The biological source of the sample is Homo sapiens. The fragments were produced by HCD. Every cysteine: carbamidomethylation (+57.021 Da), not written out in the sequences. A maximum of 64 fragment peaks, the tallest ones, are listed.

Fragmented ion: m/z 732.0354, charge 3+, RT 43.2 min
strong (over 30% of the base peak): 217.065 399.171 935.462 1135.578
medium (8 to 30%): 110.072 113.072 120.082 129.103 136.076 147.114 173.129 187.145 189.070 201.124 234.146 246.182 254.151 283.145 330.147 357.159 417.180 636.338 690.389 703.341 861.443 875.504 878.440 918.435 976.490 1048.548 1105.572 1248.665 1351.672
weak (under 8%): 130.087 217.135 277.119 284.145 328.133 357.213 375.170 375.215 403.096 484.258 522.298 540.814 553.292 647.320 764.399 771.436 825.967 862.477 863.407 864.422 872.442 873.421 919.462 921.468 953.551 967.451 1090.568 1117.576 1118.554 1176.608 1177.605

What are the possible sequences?
RDLDSKACISIGNQNFEVK, 99%

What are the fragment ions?
120.08 [imm. F], 129.10 [y1-H2O], 130.09 [y1-NH3], 147.11 [y1], 246.18 [y2], 357.21 [y3-H2O], 522.30 [y4], 636.34 [y5], 764.40 [y6], 878.44 [y7], 918.44 [y8-NH3], 935.46 [y8], 1048.55 [y9], 1117.58 [y10-H2O], 1118.55 [y10-NH3], 1135.58 [y10], 1248.67 [y11]

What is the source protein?
Dual specificity mitogen-activated protein kinase kinase 6 (MAP2K6, P52564), residues 31 to 49.